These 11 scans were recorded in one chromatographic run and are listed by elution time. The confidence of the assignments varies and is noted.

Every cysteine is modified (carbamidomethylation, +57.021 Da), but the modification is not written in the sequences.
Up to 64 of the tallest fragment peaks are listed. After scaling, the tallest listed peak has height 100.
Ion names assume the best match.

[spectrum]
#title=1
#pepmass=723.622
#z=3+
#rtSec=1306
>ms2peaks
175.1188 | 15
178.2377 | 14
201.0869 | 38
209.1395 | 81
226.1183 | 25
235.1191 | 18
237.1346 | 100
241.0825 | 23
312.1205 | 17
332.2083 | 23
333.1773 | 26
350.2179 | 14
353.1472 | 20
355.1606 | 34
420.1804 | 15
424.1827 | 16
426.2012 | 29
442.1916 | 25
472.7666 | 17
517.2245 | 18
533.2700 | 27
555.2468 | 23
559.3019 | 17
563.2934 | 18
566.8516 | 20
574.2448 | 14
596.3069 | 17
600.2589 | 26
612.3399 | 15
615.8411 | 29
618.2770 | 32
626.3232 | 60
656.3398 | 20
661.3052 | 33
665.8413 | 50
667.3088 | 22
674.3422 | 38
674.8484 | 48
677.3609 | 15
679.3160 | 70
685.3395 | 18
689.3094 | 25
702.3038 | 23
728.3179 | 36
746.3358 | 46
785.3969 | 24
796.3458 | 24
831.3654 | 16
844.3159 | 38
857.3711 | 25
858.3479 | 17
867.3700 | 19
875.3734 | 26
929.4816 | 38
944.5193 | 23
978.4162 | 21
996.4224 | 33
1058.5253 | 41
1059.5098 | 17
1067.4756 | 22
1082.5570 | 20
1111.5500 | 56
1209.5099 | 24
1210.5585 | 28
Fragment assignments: [(333.18, "y3"), (844.32, "y8"), (442.19, "b5"), (667.31, "b7"), (796.35, "b8"), (867.37, "b9"), (996.42, "b10"), (1067.48, "b11"), (517.22, "y5-H3PO4"), (618.28, "y6-H3PO4"), (689.31, "y7-H3PO4"), (746.34, "y8-H3PO4"), (875.37, "y9-H3PO4"), (353.15, "b4-H2O"), (424.18, "b5-H2O"), (978.42, "b10-H2O"), (355.16, "int(PQE)"), (426.20, "int(EAPQ)")]
What it could be:
#1 GPSEAPQEAEAEEGATS[+79.9663]DGEK - probable
#2 GPSEAPQEAEAEEGAT[+79.9663]SDGEK - outside chance
The fragments leave the site open.
PTMs: phosphorylation on S17
Share of listed intensity explained: 26%
From protein: A-kinase anchor protein 12 (Akap12, Q9WTQ5)
Precursor neutral mass: 2167.844 Da

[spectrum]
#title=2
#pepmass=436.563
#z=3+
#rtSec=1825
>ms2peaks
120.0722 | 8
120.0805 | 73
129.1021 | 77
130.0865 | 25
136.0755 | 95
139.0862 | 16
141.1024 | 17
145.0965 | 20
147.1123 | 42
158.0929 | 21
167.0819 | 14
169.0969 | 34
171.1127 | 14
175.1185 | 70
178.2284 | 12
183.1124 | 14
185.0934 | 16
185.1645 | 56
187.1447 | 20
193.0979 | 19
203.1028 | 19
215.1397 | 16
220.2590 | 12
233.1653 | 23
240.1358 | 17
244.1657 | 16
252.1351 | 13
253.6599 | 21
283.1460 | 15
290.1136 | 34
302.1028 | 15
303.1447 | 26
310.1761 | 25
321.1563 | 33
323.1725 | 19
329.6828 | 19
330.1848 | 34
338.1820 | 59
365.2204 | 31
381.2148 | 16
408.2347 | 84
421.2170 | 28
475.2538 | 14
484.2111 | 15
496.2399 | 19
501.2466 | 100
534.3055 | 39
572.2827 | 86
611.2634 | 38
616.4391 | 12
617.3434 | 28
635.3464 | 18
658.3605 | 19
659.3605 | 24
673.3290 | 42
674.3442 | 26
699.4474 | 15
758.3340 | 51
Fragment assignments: [(175.12, "y1"), (338.18, "y2"), (501.25, "y3"), (572.28, "y4"), (673.33, "y5"), (421.22, "b3"), (534.31, "b4"), (635.35, "b5"), (158.09, "y1-NH3"), (321.16, "y2-NH3"), (484.21, "y3-NH3"), (303.14, "b2-NH3"), (617.34, "b5-H2O"), (136.08, "Y immonium")]
What it could be:
#1 YRTITTAYYR - secure
PTMs: none
Share of listed intensity explained: 37%
Precursor neutral mass: 1306.667 Da

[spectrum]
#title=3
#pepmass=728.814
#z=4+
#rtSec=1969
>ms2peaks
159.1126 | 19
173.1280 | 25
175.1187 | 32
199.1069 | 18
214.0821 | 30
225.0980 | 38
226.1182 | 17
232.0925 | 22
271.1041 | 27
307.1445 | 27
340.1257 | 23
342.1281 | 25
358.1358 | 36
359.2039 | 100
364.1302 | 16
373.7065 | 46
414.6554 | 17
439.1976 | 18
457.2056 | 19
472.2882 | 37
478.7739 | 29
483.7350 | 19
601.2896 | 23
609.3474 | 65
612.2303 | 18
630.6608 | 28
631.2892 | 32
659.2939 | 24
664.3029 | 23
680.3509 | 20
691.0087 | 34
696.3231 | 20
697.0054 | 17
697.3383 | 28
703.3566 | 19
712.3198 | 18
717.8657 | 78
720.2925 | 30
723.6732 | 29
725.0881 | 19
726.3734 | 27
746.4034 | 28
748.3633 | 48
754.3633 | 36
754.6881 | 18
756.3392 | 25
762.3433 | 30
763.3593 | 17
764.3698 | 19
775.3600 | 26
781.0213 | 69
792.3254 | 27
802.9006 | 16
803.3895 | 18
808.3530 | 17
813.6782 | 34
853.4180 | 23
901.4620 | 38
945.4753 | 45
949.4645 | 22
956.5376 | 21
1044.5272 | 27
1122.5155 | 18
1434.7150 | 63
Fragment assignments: [(175.12, "y1"), (359.20, "y3"), (472.29, "y4"), (609.35, "y5"), (746.40, "y6"), (373.71, "y6++"), (956.54, "y8"), (478.77, "y8++"), (775.36, "y13++"), (756.34, "y19+++"), (232.09, "b3"), (726.37, "y13-H3PO4++"), (214.08, "b3-H2O"), (271.10, "b4-H2O"), (358.14, "b5-H2O"), (457.21, "b6-H2O")]
What it could be:
#1 SGSGSVGNGSSRYS[+79.9663]PSQNS[+79.9663]PIHHIPSR - outside chance
#2 SGSGSVGNGSSRYS[+79.9663]PS[+79.9663]QNSPIHHIPSR - outside chance
#3 SGSGS[+79.9663]VGNGSSRYSPSQNS[+79.9663]PIHHIPSR - outside chance
#4 S[+79.9663]GSGSVGNGSSRYSPSQNS[+79.9663]PIHHIPSR - outside chance
The fragments leave the site open.
Precursor neutral mass: 2911.227 Da

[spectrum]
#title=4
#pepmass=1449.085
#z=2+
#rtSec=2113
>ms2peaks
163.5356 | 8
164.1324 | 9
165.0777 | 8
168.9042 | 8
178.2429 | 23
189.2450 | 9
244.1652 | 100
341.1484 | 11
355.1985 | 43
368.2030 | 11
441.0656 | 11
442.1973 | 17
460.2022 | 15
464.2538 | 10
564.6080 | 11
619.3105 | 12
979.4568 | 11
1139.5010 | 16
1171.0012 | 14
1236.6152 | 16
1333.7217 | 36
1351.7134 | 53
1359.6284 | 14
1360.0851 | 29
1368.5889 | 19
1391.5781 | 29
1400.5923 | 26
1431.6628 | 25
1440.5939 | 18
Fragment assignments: [(244.17, "y2"), (619.31, "y5"), (460.20, "b4"), (355.20, "y3-H2O"), (341.15, "b3-H2O"), (442.20, "b4-H2O"), (1440.59, "precursor-NH3++")]
What it could be:
#1 ETQTPLATHQS[+79.9663]EEDEEDEEM[+15.9949]VEPK - outside chance
#2 ETQTPLAT[+79.9663]HQSEEDEEDEEM[+15.9949]VEPK - outside chance
The fragments leave the site open.
Precursor neutral mass: 2896.155 Da

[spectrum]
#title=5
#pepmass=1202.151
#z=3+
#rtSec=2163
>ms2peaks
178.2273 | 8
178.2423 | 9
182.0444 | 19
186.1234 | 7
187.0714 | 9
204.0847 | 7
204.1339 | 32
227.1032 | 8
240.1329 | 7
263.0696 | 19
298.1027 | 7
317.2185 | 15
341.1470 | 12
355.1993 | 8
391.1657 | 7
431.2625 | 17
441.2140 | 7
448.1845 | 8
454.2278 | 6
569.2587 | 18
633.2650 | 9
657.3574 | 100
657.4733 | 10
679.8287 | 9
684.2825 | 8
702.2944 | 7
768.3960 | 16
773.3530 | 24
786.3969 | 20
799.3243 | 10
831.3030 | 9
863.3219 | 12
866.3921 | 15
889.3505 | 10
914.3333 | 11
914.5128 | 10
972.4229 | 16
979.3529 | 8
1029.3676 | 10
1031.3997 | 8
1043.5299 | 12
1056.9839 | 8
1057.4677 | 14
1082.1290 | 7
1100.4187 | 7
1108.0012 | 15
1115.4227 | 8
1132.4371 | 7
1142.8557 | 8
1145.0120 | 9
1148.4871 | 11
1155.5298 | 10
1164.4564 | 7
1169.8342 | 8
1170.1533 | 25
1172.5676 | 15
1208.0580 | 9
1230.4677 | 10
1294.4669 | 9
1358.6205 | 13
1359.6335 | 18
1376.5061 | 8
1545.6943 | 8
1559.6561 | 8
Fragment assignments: [(204.13, "y2"), (317.22, "y3"), (431.26, "y4"), (657.36, "y6"), (786.40, "y7"), (1043.53, "y9"), (1172.57, "y10"), (1358.62, "y12"), (679.83, "y12++"), (263.07, "b2"), (391.17, "b3"), (448.18, "b4"), (633.27, "b6"), (863.32, "b8"), (186.12, "y2-H2O"), (768.40, "y7-H2O"), (1056.98, "y20-H3PO4++"), (799.32, "b8-CH4SO"), (1100.42, "b11-CH4SO"), (1376.51, "b13-H2O"), (187.07, "int(DA)"), (227.10, "int(EP)"), (341.15, "int(PEN)"), (355.20, "int(KEP)"), (454.23, "int(PENL)"), (1359.63, "y12 isotope")]
What it could be:
#1 DM[+15.9949]KGGQDDDDAETGLT[+79.9663]EGEGEGEEEKEPENLGK - favoured
#2 DM[+15.9949]KGGQDDDDAET[+79.9663]GLTEGEGEGEEEKEPENLGK - outside chance
The fragments leave the site open.
Precursor neutral mass: 3603.431 Da

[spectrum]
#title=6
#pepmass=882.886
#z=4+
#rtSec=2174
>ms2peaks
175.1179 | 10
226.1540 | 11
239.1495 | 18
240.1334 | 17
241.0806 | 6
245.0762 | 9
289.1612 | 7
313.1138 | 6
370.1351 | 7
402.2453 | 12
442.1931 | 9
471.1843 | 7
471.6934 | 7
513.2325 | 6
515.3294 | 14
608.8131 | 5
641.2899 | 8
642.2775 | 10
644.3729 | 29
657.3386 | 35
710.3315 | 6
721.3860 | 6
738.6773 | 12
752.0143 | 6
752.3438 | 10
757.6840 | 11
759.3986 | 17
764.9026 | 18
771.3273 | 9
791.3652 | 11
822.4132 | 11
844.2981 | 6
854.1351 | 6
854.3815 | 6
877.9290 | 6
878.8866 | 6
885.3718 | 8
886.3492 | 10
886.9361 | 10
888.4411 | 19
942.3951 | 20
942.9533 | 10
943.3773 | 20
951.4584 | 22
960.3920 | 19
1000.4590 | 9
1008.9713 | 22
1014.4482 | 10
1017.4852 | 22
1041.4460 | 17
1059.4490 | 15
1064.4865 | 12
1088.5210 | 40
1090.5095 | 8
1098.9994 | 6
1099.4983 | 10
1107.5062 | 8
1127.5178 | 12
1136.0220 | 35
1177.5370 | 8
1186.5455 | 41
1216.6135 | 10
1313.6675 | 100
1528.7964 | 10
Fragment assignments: [(175.12, "y1"), (289.16, "y2"), (402.25, "y3"), (515.33, "y4"), (644.37, "y5"), (759.40, "y6"), (888.44, "y7"), (1017.49, "y8"), (1088.52, "y9"), (1216.61, "y10"), (608.81, "y10++"), (1313.67, "y11"), (657.34, "y11++"), (721.39, "y12++"), (1528.80, "y13"), (764.90, "y13++"), (822.41, "y14++"), (886.94, "y15++"), (951.46, "y16++"), (1008.97, "y17++"), (960.39, "b9"), (1059.45, "b10"), (1000.46, "y8-NH3"), (877.93, "y15-H2O++"), (1064.49, "y18-NH3++"), (1107.51, "y19-H3PO4++"), (1136.02, "y20-H3PO4++"), (1186.55, "y21-H3PO4++"), (239.15, "b2-H2O"), (240.13, "b2-NH3"), (442.19, "b4-NH3"), (513.23, "b5-NH3"), (641.29, "b6-H2O"), (642.28, "b6-NH3"), (886.35, "b8-NH3"), (471.69, "b9-H2O++"), (1041.45, "b10-H2O"), (226.15, "int(KP)"), (245.08, "int(ED)")]
What it could be:
#1 QKSDAEEDGVTGS[+79.9663]QDEEDSKPKAEEDEILNR - secure
PTMs: phosphorylation on S13
Share of listed intensity explained: 75%
From protein: Calnexin (Canx, P35564)
Precursor neutral mass: 3527.515 Da

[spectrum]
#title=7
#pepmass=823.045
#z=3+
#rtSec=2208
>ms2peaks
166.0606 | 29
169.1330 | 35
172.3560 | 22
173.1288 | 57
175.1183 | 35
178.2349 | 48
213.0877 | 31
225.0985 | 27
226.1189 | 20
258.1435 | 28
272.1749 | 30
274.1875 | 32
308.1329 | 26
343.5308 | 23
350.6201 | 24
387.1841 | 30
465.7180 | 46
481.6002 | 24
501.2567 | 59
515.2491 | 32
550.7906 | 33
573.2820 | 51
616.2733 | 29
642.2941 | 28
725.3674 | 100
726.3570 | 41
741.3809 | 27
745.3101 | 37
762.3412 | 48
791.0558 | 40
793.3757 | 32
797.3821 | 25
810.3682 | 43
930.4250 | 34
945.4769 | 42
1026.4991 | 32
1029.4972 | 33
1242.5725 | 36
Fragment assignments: [(573.28, "y5"), (616.27, "b6"), (745.31, "b7"), (930.43, "b9"), (465.72, "b9++"), (1029.50, "b10"), (515.25, "b10++"), (258.14, "y2-H2O"), (387.18, "y3-H2O"), (741.38, "y7-H3PO4"), (1026.50, "y10-H3PO4")]
What it could be:
#1 GSGREEEKGVVTNGLDVS[+79.9663]PAEEK - probable
PTMs: phosphorylation on S18
Share of listed intensity explained: 28%
From protein: Neurofilament medium polypeptide (Nefm, P08553)
Precursor neutral mass: 2466.113 Da

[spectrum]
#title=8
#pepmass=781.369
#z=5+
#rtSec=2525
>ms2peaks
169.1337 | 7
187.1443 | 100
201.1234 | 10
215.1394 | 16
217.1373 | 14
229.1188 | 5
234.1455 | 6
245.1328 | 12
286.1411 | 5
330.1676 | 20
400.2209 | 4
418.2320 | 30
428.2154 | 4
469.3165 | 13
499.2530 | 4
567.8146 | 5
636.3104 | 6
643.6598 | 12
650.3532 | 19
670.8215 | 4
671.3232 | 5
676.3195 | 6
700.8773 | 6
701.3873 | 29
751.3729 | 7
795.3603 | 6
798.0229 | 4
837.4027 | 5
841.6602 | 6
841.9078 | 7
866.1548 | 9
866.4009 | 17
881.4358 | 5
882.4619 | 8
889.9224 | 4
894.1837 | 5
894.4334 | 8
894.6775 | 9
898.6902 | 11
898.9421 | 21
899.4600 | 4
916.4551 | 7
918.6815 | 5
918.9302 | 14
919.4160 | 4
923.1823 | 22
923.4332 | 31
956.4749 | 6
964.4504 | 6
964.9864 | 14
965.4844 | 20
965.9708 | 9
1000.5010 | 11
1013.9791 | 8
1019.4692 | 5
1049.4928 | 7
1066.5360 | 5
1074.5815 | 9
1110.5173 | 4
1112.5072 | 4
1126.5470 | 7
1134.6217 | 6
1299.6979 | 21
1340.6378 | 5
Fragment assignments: [(234.15, "y2"), (418.23, "y4"), (701.39, "y7"), (1074.58, "y11"), (1299.70, "y13"), (650.35, "y13++"), (700.88, "y14++"), (215.14, "b2"), (330.17, "b3"), (1013.98, "b20++"), (676.32, "b20+++"), (1049.49, "b21++"), (400.22, "y4-H2O"), (894.43, "y17-H2O++"), (187.14, "a2"), (201.12, "int(ID-CO)"), (229.12, "int(ID)"), (286.14, "int(DLG)")]
What it could be:
#1 TIDLGAAAHYTGDKASPDQNAS[+79.9663]THTPQSSAKPSVPSSK - outside chance
#2 TIDLGAAAHYTGDKAS[+79.9663]PDQNASTHTPQSSAKPSVPSSK - outside chance
#3 TIDLGAAAHYTGDKASPDQNAST[+79.9663]HTPQSSAKPSVPSSK - outside chance
#4 TIDLGAAAHYTGDKASPDQNASTHT[+79.9663]PQSSAKPSVPSSK - outside chance
The fragments leave the site open.
Precursor neutral mass: 3901.809 Da

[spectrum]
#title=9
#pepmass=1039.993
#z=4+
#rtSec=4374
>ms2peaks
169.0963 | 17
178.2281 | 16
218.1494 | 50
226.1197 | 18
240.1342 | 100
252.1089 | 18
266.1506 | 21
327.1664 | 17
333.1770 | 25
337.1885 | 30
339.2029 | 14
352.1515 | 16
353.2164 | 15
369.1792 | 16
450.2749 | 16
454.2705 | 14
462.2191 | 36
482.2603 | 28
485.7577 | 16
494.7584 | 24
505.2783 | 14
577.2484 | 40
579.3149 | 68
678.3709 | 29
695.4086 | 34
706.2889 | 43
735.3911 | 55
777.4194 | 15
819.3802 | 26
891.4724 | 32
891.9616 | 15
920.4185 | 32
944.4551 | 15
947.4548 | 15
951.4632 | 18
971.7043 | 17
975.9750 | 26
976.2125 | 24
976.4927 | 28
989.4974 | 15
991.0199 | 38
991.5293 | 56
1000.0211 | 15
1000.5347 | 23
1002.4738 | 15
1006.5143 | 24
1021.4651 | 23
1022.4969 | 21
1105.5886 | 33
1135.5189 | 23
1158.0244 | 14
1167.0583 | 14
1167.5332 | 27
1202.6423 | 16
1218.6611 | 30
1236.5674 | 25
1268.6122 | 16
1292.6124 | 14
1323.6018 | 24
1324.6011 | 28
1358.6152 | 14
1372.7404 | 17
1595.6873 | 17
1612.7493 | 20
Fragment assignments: [(218.15, "y2"), (333.18, "y3"), (462.22, "y4"), (577.25, "y5"), (706.29, "y6"), (819.38, "y7"), (920.42, "y8"), (1021.47, "y9"), (1135.52, "y10"), (1236.57, "y11"), (1323.60, "y12"), (1167.53, "y22-NH3++"), (1612.75, "y30-NH3++"), (240.13, "b3-H3PO4"), (337.19, "b4-H3PO4"), (505.28, "b6-H3PO4"), (266.15, "int(PPA)"), (327.17, "int(PQT)"), (353.22, "int(PAAL)"), (369.18, "int(PVDG)"), (450.27, "int(PPAAL)"), (482.26, "int(PAALE)"), (579.31, "int(PPAALE)"), (1324.60, "y12 isotope")]
What it could be:
#1 GS[+79.9663]LPPAALEPQTTVIHNPVDGIKESSDSTNTTIEDEDAK - favoured
Precursor neutral mass: 4155.943 Da

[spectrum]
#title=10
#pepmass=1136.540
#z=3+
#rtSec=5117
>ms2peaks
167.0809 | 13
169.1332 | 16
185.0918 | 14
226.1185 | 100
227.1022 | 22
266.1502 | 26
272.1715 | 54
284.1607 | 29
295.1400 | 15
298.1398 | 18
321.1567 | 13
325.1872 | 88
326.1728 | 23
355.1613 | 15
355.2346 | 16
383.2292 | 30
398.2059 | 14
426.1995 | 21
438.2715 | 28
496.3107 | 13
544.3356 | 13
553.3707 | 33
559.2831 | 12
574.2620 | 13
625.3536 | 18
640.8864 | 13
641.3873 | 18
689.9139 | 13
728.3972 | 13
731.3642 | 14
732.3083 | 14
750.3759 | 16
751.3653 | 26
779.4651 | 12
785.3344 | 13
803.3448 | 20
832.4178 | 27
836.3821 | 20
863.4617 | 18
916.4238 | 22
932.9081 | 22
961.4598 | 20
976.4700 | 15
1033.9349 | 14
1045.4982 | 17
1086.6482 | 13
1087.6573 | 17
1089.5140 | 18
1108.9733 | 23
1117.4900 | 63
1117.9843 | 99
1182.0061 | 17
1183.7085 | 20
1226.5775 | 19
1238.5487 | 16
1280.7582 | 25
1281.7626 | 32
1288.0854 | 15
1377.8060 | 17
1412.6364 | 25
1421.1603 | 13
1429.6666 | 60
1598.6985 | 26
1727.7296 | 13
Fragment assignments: [(553.37, "y5"), (779.47, "y7"), (1086.65, "y10"), (1183.71, "y11"), (1280.76, "y12"), (640.89, "y12++"), (1377.81, "y13"), (574.26, "b5"), (1045.50, "b10"), (438.27, "y8-NH3++"), (641.39, "y12++ isotope"), (1087.66, "y10 isotope"), (1281.76, "y12 isotope")]
What it could be:
#1 YSVHSIDTAATSTT[+79.9663]PPGS[+79.9663]PPPPPPLPEPPVLK - uncertain
#2 YSVHSIDTAATS[+79.9663]TTPPGS[+79.9663]PPPPPPLPEPPVLK - outside chance
#3 YSVHSIDTAATST[+79.9663]TPPGS[+79.9663]PPPPPPLPEPPVLK - outside chance
#4 YSVHSIDTAAT[+79.9663]STTPPGS[+79.9663]PPPPPPLPEPPVLK - outside chance
The fragments leave the site open.
Precursor neutral mass: 3406.598 Da

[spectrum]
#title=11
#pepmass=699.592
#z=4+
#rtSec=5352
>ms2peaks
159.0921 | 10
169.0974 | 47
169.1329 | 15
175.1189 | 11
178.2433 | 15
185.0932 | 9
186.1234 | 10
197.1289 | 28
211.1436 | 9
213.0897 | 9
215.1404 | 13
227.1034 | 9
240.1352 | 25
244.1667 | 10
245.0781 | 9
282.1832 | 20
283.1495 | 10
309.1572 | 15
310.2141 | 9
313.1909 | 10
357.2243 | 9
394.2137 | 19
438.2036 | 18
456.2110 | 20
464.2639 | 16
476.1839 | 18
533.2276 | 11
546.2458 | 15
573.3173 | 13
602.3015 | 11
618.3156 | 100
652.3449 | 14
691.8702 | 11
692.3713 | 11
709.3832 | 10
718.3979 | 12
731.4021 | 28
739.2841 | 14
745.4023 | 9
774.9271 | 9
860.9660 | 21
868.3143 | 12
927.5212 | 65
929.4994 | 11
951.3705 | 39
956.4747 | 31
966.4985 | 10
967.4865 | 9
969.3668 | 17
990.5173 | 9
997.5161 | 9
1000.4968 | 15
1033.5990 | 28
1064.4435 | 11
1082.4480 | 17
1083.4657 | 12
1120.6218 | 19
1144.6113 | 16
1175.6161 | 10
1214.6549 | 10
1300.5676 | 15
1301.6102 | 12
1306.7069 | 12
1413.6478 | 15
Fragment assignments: [(618.32, "y6"), (731.40, "y7"), (927.52, "y9"), (464.26, "y9++"), (1214.65, "y12"), (691.87, "y14++"), (739.28, "b7"), (868.31, "b8"), (969.37, "b9"), (1082.45, "b10"), (1300.57, "b12"), (1413.65, "b13"), (774.93, "y16-H2O++"), (283.15, "b3-H3PO4"), (951.37, "b9-H2O"), (476.18, "b9-H2O++"), (1064.44, "b10-H2O"), (533.23, "b10-NH3++"), (240.14, "int(PAA)"), (282.18, "int(ALP)"), (310.21, "int(PVI)"), (456.21, "int(PAASE)"), (692.37, "y14++ isotope")]
What it could be:
#1 RGS[+79.9663]GSVDETLFALPAASEPVIPSSAEK - uncertain
#2 RGSGS[+79.9663]VDETLFALPAASEPVIPSSAEK - outside chance
The fragments leave the site open.
From protein: Reticulon-4 (Rtn4, Q99P72)
Precursor neutral mass: 2794.339 Da

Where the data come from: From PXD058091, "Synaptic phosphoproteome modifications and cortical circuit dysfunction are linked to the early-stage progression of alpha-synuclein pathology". The sample was sourced from Mus musculus. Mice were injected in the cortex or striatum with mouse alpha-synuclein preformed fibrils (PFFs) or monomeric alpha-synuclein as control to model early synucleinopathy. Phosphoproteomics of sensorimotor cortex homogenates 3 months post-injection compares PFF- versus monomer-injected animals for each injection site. Recorded for this sample: strain: C57; material: sensorimotor cortex homogenate; treatment: alpha-synuclein preformed fibrils; time: 3 months post-injection; extract: phosphopeptide enrichment (PolyMAC). Proteolysis was carried out with trypsin. Tandem mass spectra were obtained on Orbitrap Fusion Lumos by means of HCD fragmentation.